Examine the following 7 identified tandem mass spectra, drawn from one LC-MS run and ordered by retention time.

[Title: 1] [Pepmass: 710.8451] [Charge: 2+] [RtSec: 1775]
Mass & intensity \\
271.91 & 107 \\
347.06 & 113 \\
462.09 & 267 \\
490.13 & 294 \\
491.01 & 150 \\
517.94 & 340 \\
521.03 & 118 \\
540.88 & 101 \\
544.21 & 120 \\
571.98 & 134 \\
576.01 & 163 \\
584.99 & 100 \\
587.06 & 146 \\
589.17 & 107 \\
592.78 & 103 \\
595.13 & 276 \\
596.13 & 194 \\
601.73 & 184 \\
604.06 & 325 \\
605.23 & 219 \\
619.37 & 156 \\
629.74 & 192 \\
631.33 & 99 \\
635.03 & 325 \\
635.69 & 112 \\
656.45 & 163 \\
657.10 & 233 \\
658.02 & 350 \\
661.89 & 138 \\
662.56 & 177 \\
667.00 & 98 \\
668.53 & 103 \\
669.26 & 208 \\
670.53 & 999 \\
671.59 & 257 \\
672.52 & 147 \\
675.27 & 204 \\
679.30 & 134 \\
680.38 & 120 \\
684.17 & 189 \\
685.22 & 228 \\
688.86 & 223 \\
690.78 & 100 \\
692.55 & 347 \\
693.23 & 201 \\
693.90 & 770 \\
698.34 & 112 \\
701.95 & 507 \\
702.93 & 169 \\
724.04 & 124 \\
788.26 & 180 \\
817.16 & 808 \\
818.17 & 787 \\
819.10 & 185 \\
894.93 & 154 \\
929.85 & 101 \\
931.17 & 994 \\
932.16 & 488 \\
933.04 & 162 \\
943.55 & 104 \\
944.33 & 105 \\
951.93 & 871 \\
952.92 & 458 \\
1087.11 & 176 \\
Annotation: 347.06 [y3+]; 517.94 [y5+]; 817.16 [y8+]; 931.17 [y9+]; 544.21 [y11++]; 601.73 [y12++]; 490.13 [b5+]; 604.06 [b6+]; 587.06 [b6-NH3+]; 684.17 [b7-NH3+]; 462.09 [a5+]; 576.01 [a6+]; 701.95 [parent-H2O++]; 932.16 [y9+ iso1]
Potential peptides: {"FADGVNPTTGNATR": "firm"}
Theoretical neutral mass: 1419.6743 Da
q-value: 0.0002

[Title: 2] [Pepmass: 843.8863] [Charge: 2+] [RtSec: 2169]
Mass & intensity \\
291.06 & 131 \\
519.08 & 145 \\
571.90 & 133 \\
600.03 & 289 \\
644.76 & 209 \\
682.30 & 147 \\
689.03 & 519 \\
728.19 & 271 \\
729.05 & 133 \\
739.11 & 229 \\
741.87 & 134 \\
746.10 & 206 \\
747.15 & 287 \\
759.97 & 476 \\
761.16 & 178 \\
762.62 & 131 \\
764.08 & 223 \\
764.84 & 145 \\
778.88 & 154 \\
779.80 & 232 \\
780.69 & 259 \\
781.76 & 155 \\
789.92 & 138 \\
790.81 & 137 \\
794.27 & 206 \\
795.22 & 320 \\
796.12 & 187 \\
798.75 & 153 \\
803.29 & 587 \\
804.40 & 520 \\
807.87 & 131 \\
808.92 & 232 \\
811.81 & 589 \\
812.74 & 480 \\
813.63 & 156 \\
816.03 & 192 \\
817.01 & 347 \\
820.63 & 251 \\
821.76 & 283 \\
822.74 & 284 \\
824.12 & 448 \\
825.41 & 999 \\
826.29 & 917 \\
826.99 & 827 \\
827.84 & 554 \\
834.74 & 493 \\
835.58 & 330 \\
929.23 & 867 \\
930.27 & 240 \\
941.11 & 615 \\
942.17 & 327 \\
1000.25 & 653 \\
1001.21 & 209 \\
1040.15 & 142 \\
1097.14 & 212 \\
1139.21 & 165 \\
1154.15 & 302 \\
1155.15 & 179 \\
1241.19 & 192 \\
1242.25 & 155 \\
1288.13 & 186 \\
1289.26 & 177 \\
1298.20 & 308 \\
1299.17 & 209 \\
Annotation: 291.06 [y3+]; 519.08 [y5+]; 682.30 [y6+]; 739.11 [y7+]; 941.11 [y9+]; 1040.15 [y10+]; 1097.14 [y11+]; 1154.15 [y12+]; 1241.19 [y13+]; 1298.20 [y14+]; 779.80 [y16++]; 746.10 [b9+]; 571.90 [b7-H2O+]; 728.19 [b9-H2O+]; 834.74 [parent-H2O++]; 729.05 [b9-H2O+ iso1]; 942.17 [y9+ iso1]; 1155.15 [y12+ iso1]; 1242.25 [y13+ iso1]; 1299.17 [y14+ iso1]
Potential peptides: {"GAM[+15.9949]LGSGGVSDGYEVGSK": "firm"}
Theoretical neutral mass: 1685.7567 Da
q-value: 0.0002

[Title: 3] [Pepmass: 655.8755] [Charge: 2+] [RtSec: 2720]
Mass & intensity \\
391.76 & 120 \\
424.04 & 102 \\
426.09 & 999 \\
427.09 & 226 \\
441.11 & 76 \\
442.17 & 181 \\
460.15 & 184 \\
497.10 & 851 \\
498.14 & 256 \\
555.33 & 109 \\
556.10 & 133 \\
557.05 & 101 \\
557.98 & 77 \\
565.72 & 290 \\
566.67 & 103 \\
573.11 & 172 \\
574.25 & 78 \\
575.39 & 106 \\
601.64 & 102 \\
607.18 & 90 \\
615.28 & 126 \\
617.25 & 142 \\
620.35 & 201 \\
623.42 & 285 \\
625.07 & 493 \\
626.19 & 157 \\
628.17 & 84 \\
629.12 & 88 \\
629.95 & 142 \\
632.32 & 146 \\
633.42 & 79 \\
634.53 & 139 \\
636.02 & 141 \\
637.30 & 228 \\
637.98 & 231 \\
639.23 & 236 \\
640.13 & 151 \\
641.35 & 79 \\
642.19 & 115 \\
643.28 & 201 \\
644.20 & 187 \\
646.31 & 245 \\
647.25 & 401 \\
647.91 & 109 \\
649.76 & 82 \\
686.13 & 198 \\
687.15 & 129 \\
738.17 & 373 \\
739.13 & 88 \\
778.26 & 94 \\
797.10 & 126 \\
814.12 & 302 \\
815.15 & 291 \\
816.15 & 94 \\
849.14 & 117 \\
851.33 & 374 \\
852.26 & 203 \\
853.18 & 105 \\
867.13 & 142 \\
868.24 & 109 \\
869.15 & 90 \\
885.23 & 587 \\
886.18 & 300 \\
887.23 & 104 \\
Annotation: 426.09 [y4+]; 497.10 [y5+]; 625.07 [y6+]; 738.17 [y7+]; 851.33 [y8+]; 460.15 [b5+]; 573.11 [b6+]; 686.13 [b7+]; 814.12 [b8+]; 885.23 [b9+]; 427.09 [y4+ iso1]; 498.14 [y5+ iso1]; 574.25 [b6+ iso1]; 626.19 [y6+ iso1]; 739.13 [y7+ iso1]; 852.26 [y8+ iso1]; 886.18 [b9+ iso1]
Potential peptides: {"GSTTILLQAPGPR": "good"}
Theoretical neutral mass: 1309.7354 Da
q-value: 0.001

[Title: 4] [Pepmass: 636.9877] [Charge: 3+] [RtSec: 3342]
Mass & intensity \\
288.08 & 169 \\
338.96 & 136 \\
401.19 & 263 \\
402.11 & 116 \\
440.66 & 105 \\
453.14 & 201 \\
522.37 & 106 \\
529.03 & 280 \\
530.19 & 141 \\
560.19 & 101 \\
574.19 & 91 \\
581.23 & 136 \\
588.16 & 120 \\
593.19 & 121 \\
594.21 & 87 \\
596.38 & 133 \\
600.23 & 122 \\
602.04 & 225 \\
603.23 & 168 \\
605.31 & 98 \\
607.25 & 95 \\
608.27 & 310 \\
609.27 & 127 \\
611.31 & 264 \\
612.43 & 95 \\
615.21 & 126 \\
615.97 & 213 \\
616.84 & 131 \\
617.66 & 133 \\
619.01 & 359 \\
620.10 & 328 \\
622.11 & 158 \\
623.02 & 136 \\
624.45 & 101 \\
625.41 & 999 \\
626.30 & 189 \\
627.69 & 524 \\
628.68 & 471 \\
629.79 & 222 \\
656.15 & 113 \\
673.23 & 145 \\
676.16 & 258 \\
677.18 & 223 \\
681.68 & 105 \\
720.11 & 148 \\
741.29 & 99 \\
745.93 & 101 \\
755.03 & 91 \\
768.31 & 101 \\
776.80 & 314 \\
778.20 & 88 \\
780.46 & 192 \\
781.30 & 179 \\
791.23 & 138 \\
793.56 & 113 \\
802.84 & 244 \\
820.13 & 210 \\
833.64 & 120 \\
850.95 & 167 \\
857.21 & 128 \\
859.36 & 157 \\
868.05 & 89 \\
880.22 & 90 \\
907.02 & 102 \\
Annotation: 288.08 [y2+]; 401.19 [y3+]; 529.03 [y4+]; 676.16 [y5+]; 791.23 [y6+]; 776.80 [y12++]; 755.03 [b12++]; 868.05 [b14++]; 608.27 [b10-H2O++]; 453.14 [y7++ or b4-H2O+]
Potential peptides: {"ENINKFEENDFQILR": "firm"}
Theoretical neutral mass: 1907.9377 Da
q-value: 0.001

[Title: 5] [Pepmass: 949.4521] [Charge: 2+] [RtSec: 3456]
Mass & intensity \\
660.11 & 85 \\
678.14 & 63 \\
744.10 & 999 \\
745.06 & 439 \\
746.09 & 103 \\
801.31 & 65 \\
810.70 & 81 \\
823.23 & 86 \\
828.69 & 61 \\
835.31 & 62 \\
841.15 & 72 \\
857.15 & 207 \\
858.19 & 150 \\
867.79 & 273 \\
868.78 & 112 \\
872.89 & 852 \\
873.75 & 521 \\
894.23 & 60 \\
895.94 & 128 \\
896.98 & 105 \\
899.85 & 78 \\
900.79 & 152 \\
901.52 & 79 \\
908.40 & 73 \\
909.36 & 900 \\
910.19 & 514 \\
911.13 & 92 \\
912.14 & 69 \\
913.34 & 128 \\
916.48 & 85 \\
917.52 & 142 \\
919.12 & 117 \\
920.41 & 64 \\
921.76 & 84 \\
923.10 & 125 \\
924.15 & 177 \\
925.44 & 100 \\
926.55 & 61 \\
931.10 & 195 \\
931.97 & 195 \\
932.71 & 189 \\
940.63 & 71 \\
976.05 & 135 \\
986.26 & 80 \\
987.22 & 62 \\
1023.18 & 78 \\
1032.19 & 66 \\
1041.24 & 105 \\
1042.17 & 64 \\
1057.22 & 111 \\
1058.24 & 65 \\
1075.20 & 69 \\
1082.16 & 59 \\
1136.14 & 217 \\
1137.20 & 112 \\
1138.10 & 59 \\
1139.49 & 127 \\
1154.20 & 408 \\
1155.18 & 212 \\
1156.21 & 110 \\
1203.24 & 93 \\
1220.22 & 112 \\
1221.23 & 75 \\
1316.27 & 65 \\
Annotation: 744.10 [y7+]; 857.15 [y8+]; 986.26 [y9+]; 1057.22 [y10+]; 1220.22 [y11+]; 678.14 [b7+]; 841.15 [b8+]; 1041.24 [b10+]; 1154.20 [b11+]; 823.23 [b8-H2O+]; 894.23 [b9-H2O+]; 1023.18 [b10-H2O+]; 1136.14 [b11-H2O+]; 660.11 [b7-H2O+ or y12++]; 745.06 [y7+ iso1]; 987.22 [y9+ iso1]; 1042.17 [b10+ iso1]; 1058.24 [y10+ iso1]; 1137.20 [b11-H2O+ iso1]; 1155.18 [b11+ iso1]; 1221.23 [y11+ iso1]
Potential peptides: {"GGTFTDVYAEIPGQTEGR": "good"}
Theoretical neutral mass: 1896.8854 Da
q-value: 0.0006

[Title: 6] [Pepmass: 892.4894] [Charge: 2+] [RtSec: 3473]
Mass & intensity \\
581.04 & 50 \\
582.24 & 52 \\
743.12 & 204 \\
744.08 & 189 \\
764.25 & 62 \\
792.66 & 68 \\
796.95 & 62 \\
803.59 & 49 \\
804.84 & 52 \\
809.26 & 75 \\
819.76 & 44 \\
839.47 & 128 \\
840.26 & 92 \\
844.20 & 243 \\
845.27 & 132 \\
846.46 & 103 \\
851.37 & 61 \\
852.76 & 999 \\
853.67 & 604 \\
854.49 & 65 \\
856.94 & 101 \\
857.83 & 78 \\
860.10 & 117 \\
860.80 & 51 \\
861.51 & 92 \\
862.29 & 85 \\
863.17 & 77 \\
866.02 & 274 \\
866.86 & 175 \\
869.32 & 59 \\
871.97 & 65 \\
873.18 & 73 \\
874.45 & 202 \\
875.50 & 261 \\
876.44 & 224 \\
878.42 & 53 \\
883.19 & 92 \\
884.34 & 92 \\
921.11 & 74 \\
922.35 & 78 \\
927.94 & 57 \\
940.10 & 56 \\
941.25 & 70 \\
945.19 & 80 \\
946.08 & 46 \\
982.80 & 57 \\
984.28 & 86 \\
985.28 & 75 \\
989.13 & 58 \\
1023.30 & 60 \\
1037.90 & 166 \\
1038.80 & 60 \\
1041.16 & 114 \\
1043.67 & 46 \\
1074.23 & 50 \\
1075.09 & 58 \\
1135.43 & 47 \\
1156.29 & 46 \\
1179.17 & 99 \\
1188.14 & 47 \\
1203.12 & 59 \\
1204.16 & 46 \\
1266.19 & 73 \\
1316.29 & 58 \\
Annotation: 743.12 [y6+]; 844.20 [y7+]; 945.19 [y8+]; 1074.23 [y9+]; 1316.29 [y11+]; 581.04 [b6+]; 839.47 [b8+]; 1041.16 [b10+]; 922.35 [b9-H2O+]; 1023.30 [b10-H2O+]; 883.19 [parent-H2O++]; 845.27 [y7+ iso1]; 946.08 [y8+ iso1]
Potential peptides: {"LVGVVLEETTPEELQK": "good"}
Theoretical neutral mass: 1782.9615 Da
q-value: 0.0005

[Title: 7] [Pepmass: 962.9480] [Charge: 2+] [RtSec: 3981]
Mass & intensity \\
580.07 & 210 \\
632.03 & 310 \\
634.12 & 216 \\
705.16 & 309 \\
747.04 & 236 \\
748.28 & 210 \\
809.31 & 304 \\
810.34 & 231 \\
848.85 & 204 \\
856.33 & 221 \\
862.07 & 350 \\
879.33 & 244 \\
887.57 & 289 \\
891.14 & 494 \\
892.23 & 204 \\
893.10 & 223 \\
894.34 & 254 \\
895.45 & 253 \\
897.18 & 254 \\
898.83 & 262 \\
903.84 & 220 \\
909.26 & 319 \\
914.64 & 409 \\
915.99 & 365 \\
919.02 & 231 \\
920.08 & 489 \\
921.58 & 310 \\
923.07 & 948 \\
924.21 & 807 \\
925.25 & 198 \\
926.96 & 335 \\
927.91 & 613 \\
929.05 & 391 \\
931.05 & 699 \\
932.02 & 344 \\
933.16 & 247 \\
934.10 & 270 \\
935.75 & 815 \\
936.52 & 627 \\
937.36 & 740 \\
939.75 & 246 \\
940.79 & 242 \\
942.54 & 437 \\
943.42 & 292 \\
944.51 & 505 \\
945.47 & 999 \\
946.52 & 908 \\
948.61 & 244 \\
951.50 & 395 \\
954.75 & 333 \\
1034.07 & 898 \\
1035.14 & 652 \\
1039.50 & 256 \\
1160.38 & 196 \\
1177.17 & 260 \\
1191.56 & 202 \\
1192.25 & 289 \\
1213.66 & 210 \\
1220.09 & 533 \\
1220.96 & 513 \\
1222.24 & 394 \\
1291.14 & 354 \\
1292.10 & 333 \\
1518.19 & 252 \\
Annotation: 632.03 [y5+]; 747.04 [y6+]; 862.07 [y7+]; 1034.07 [y9+]; 1220.09 [y10+]; 1291.14 [y11+]; 809.31 [y15++]; 634.12 [b6+]; 705.16 [b7+]; 891.14 [b8+]; 892.23 [b8+ iso1]; 1035.14 [y9+ iso1]; 1220.96 [y10+ iso1]; 1292.10 [y11+ iso1]
Potential peptides: {"C[+57.0215]FVGGLAWATDDQSLER": "good"}
Theoretical neutral mass: 1923.8785 Da
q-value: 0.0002

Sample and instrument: The protease used was trypsin. The fragmentation method was CID. Fragment tolerance: 0.5 m/z.